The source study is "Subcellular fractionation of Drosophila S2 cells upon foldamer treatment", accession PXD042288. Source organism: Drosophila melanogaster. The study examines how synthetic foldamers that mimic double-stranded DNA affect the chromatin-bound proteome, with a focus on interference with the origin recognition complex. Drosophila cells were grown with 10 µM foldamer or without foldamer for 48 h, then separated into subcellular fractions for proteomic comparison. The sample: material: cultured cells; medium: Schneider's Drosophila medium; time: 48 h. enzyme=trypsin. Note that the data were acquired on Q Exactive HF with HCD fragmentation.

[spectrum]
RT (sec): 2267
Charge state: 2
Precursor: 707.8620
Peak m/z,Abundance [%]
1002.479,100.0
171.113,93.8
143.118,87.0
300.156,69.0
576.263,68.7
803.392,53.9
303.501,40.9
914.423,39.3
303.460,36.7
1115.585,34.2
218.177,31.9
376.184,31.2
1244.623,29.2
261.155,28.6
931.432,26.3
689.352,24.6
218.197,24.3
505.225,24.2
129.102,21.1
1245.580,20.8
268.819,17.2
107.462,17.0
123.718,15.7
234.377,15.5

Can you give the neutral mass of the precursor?
First m/z − 1.00728, then × 2: 1413.709 Da.

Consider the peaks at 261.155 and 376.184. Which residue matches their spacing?
The gap equals 115.029 and corresponds to aspartate (D), which has a residue mass of 115.027.

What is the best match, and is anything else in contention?
AVELAQNIAEDNK
P(correct): 99%

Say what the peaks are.
261.155 -> y2, 376.184 -> y3, 505.225 -> y4, 576.263 -> y5, 689.352 -> y6, 803.392 -> y7, 931.432 -> y8, 1002.479 -> y9, 1115.585 -> y10, 1244.623 -> y11, 171.113 -> b2, 300.156 -> b3, 129.102 -> y1-H2O, 914.423 -> y8-NH3, 143.118 -> a2

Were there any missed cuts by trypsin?
No, none.

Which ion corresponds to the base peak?
m/z 1002.479 is due to y9, that is, the last 9 residues (AQNIAEDNK), charge 1+.

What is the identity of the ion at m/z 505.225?
That's y4 at m/z 505.225, in other words the last 4 residues (EDNK), charge 1+.